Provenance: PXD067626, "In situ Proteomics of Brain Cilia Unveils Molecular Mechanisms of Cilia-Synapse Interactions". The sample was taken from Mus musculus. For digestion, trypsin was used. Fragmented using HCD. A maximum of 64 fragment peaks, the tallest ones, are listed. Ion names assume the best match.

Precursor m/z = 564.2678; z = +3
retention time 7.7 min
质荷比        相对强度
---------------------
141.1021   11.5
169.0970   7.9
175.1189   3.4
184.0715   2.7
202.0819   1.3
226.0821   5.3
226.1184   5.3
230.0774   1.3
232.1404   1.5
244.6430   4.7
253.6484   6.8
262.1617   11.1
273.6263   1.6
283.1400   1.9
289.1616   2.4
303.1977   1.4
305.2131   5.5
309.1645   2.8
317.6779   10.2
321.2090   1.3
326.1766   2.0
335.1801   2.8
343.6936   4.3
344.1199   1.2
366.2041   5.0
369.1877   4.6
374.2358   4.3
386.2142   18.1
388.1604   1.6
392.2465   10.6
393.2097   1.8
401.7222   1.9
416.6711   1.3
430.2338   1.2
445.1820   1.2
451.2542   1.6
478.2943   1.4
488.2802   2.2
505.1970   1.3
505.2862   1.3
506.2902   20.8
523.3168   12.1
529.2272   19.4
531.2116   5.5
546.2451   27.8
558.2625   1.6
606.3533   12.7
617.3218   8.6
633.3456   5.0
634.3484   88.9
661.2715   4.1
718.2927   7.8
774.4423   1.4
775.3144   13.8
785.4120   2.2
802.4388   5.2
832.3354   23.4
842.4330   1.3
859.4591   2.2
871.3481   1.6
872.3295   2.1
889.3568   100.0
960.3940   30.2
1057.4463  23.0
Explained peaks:
m/z 175.1189: y1
m/z 232.1404: y2
m/z 289.1616: y3
m/z 386.2142: y4
m/z 546.2451: y5
m/z 273.6263: y5^2
m/z 661.2715: y6
m/z 718.2927: y7
m/z 775.3144: y8
m/z 388.1604: y8^2
m/z 832.3354: y9
m/z 416.6711: y9^2
m/z 889.3568: y10
m/z 445.1820: y10^2
m/z 960.3940: y11
m/z 1057.4463: y12
m/z 529.2272: y12^2
m/z 392.2465: b1
m/z 506.2902: b2
m/z 634.3484: b3
m/z 802.4388: b5
m/z 859.4591: b6
m/z 369.1877: y4-NH3
m/z 871.3481: y10-H2O
m/z 872.3295: y10-NH3
m/z 488.2802: b2-H2O
m/z 617.3218: b3-NH3
m/z 785.4120: b5-NH3
m/z 842.4330: b6-NH3
m/z 478.2943: a2
m/z 606.3533: a3
m/z 774.4423: a5
m/z 558.2625: p-H2O^3
m/z 141.1021: internal PA-CO
m/z 169.0970: internal PA
m/z 226.1184: internal QP
m/z 230.0774: internal GGD
m/z 283.1400: internal PAGG
m/z 305.2131: cleaved tag
Likeliest peptide: (+304.21)-SNQPAGGGGDC(+57.02)PGGR (prob. 99%)
Error: +0.1 ppm
Matched intensity: 83%
Bonds covered: 14 of 14
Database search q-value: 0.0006
Termini: one end was not made by the enzyme
Residues whose order the peaks leave open: none